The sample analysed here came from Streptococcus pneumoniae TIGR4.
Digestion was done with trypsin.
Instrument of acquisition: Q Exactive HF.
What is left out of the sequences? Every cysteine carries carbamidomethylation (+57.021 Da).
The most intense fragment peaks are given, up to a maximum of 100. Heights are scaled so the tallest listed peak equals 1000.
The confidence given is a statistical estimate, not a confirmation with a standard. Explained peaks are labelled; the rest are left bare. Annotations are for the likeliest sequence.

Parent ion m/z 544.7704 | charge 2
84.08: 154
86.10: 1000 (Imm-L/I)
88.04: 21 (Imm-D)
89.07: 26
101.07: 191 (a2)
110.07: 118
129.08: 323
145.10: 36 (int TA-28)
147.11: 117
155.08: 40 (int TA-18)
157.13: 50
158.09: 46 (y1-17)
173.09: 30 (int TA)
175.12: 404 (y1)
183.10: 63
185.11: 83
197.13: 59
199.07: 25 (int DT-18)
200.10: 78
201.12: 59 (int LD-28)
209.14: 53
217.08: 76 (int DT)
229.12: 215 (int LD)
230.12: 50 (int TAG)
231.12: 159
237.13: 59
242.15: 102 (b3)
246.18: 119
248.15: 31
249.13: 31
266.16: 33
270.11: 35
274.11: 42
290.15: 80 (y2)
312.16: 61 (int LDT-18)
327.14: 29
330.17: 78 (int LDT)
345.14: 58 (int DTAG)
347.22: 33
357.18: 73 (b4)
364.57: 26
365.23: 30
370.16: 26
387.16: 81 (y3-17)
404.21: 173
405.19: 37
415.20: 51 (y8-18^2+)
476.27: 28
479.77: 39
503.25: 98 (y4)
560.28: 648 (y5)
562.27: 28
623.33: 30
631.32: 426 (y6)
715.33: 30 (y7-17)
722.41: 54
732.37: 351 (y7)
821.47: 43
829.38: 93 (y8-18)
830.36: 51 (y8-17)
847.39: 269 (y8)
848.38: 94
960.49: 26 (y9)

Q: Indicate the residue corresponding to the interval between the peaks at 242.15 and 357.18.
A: The gap equals 115.03 and corresponds to aspartate (D), which has a residue mass of 115.03.

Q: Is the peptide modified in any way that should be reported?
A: No, none to report.

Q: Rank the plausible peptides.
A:
#1 GALDTAGVNDR [near certain]

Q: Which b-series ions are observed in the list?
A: b3 and b4.